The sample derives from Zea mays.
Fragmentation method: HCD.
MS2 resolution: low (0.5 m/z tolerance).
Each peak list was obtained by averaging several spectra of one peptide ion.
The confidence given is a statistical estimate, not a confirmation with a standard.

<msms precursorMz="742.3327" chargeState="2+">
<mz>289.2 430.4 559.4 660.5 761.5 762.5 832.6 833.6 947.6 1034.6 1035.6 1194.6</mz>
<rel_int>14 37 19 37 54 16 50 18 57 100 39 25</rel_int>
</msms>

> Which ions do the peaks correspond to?
1034.6 → y10
947.6 → y9
761.5 → y7
832.6 → y8
1035.6 → y10 M+1
660.5 → y6
430.4 → y4
1194.6 → y11
559.4 → y5
833.6 → y8 M+1
762.5 → y7 M+1

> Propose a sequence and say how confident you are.
DSSC(cam)SDATTEGLIK, secure